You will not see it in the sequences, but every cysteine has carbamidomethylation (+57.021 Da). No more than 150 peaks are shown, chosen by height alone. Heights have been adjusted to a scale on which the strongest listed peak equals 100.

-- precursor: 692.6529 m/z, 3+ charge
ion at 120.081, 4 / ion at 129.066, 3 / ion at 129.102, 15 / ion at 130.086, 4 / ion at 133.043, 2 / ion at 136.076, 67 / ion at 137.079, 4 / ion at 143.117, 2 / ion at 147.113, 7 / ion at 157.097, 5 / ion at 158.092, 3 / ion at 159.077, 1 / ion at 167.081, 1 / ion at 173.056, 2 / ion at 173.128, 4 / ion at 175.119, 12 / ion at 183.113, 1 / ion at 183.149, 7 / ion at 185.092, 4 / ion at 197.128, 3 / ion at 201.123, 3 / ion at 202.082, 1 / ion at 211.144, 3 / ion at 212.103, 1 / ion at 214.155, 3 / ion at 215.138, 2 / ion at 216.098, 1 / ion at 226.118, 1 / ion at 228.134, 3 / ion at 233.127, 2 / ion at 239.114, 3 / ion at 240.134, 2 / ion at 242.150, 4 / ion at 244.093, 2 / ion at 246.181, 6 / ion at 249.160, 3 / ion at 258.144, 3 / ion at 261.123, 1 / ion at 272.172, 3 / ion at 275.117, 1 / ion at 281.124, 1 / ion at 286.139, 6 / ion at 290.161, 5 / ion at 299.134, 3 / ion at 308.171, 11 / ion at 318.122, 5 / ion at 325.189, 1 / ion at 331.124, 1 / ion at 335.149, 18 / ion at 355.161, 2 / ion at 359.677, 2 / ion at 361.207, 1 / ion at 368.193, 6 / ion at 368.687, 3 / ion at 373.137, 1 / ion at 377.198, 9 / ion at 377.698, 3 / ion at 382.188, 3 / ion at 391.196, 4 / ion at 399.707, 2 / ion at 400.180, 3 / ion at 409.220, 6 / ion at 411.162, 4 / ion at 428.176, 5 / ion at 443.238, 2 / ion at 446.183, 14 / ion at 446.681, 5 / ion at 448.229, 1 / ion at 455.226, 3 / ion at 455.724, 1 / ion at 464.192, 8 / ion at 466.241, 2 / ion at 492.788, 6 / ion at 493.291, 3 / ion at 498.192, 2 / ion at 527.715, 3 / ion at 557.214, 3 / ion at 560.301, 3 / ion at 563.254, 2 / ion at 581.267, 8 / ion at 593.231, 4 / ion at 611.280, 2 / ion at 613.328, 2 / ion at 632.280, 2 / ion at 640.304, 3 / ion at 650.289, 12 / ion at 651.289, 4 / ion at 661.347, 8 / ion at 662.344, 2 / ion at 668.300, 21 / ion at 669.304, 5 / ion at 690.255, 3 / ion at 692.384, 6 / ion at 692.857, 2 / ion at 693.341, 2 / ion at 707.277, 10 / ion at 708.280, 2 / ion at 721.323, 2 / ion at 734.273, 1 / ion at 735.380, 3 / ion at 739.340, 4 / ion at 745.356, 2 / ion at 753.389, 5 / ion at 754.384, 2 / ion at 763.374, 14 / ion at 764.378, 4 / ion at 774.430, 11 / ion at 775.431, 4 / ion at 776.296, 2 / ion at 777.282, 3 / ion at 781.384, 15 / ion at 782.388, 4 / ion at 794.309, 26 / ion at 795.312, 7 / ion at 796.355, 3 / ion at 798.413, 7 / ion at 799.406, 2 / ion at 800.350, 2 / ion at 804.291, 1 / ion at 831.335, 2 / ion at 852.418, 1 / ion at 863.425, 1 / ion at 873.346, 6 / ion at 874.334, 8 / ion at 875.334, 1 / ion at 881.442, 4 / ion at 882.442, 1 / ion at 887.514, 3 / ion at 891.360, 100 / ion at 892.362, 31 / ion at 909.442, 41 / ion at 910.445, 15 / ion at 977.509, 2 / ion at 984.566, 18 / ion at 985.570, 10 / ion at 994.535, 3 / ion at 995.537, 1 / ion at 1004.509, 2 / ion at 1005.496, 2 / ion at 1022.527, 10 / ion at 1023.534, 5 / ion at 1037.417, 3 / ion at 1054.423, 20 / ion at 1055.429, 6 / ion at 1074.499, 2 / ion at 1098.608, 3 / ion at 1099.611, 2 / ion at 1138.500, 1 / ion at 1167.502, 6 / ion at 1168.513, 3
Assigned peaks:
ion	m/z
y7	891.360
Y immonium	136.076
b9	909.442
y7 iso1	892.362
y6	794.309
b7	668.300
y8	1054.423
y2	335.149
b9 iso1	910.445
b8	781.384
b8-H2O	763.374
y7²⁺	446.183
b7-H2O	650.289
y1	175.119
b3	308.171
y5	707.277
b10	1022.527
b6	581.267
y7-NH3	874.334
y3	464.192
y6 iso1	795.312
y8 iso1	1055.429
y7-H2O	873.346
b4	409.220
y9	1167.502
a8	753.389
int. PSNE	428.176
b10 iso1	1023.534
y2-NH3	318.122
int. PS-CO	157.097
b7 iso1	669.304
b3-H2O	290.161
y7²⁺ iso1	446.681
int. PS	185.092
Y immonium iso1	137.079
b8²⁺	391.196
y12-H2O²⁺	739.340
b8 iso1	782.388
a9	881.442
int. SL-CO	173.128
int. LQ	242.150
b8-H2O iso1	764.378
y4	593.231
int. HTGD	411.162
b7-H2O iso1	651.289
a7	640.304
int. LQ-CO	214.155
y9 iso1	1168.513
y5-NH3	690.255
int. HT	239.114
a10	994.535
int. PSN	299.134
y1-NH3	158.092
y8²⁺	527.715
b9²⁺	455.226
b8-H2O²⁺	382.188
y6-NH3	777.282
int. SL	201.123
int. NE	244.093
b6-H2O	563.254
y5 iso1	708.280
b10-NH3	1005.496
b5	466.241
b10-H2O	1004.509
a2	143.117
y6-H2O	776.296
C(cam) immonium	133.043
int. YP-CO	233.127
int. GD	173.056
y7-NH3 iso1	875.334
a10 iso1	995.537
int. SN	202.082
int. PSN-H2O	281.124
a9 iso1	882.442
int. PS-H2O	167.081
b9²⁺ iso1	455.724
b5-H2O	448.229
int. SL-H2O	183.113
int. NEE	373.137
int. TG	159.077
int. NE-CO	216.098
int. YP	261.123
int. SNE	331.124
Ranking:
  GLHTGDSLQIYPSNEECR (99%)
Mods: only the fixed ones
Formula: C86H134N26O32S
Calculated monoisotopic mass: 2074.9378 Da
Precursor error: -0.5 ppm
Explained intensity: 73%
Bond coverage: 15 of 17
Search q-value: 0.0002
Species: Treponema denticola

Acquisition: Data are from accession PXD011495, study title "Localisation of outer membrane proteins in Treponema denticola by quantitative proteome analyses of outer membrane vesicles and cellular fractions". Origin (species): Treponema denticola ATCC 35405. Conditions of this sample: strain: ATCC 35405. Cleavage enzyme: trypsin. The spectra were recorded on Q Exactive.